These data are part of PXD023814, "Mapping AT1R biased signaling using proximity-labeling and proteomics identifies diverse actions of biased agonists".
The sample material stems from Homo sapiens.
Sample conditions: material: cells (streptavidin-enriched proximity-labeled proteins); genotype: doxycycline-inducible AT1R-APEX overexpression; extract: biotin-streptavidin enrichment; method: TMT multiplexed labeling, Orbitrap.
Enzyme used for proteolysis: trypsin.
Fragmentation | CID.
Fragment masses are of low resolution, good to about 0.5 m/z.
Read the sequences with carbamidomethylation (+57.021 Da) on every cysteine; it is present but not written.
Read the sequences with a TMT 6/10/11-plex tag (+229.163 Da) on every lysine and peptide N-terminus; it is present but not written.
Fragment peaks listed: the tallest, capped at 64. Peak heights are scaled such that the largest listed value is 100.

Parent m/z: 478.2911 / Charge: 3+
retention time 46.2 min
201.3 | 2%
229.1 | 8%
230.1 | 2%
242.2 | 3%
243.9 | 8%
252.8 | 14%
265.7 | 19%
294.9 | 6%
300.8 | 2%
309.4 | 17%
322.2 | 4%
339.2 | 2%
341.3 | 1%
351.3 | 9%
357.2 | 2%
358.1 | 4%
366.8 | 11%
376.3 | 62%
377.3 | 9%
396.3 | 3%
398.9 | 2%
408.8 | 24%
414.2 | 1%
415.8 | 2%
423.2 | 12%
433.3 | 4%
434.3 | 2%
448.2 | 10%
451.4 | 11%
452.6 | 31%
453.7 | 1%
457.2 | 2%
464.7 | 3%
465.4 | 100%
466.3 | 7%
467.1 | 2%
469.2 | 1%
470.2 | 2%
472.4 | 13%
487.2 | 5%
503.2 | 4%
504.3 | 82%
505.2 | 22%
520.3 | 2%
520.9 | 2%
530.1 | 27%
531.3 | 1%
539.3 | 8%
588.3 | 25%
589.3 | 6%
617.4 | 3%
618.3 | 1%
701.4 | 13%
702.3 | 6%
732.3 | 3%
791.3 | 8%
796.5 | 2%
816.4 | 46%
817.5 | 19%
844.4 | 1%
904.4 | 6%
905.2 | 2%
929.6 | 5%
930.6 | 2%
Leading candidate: NLMIDIQK (99%)
Chemical formula: C58[13C]8H115N13[15N]2O17S; Calculated mass: 1431.8525 Da; Matched intensity: 70%; Source protein: Cell adhesion molecule 1 (CADM1, Q9BY67); Species: Homo sapiens; Measured neutral mass: 1431.851 Da; Stretches of unproven order: N1-M3
Fragment ions: 252.8: y2 2+, 309.4: y3 2+, 351.3: b4 2+, 366.8: y4 2+, 376.3: y1, 377.3: y1 isotope, 408.8: b5 2+, 423.2: y5 2+, 465.4: b6 2+, 472.4: parent-H2O 3+, 504.3: y2, 505.2: y2 isotope, 520.3: b7-H2O 2+, 588.3: b3, 589.3: b3 isotope, 617.4: y3, 618.3: y3 isotope, 701.4: b4, 702.3: b4 isotope, 732.3: y4, 816.4: b5, 817.5: b5 isotope, 929.6: b6, 930.6: b6 isotope